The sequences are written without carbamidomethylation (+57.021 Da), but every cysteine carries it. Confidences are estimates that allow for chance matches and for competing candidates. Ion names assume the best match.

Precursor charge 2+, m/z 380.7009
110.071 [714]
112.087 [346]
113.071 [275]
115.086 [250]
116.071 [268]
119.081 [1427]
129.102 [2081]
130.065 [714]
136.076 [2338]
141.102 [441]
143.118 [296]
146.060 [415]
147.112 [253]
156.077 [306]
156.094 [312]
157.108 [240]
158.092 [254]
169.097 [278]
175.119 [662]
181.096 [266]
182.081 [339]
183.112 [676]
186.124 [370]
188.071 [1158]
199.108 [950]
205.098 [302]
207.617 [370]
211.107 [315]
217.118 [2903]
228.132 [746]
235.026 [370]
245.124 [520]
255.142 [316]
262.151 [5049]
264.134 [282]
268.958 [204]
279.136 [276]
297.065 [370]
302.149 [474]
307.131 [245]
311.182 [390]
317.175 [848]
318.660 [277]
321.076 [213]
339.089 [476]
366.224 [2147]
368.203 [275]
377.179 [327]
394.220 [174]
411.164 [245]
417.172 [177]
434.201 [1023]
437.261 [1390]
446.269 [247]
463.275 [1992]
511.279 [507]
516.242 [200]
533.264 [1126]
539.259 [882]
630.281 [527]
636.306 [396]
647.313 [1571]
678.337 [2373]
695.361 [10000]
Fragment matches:
y_1 +R 175.12
y_2 +S 262.15
y_3 +D 377.18
y_4 +G 434.20
y_5 +V 533.26
y_6 +N 647.31
b_2 +IN 228.13
y_1-H2O 157.11
y_1-NH3 158.09
y_2-NH3 245.12
y_4-NH3 417.17
y_5-NH3 516.24
y_6-NH3 630.28
b_2-NH3 211.11
R-NH3 immonium 112.09
Peptide call: INVGDSR
Certainty: 0.99
Modifications: none
Molecular formula: C30H53N11O12
Intensity explained: 23%
Bonds covered: 6 of 6
Observed mass: 759.387 Da
Specificity: one end was not made by the enzyme
Residues whose order the peaks leave open: none

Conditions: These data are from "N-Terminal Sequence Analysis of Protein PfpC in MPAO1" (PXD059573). Organism of origin: Pseudomonas aeruginosa PAO1. The protein sample was treated with chymotrypsin for digestion. These spectra were measured on Q Exactive HF.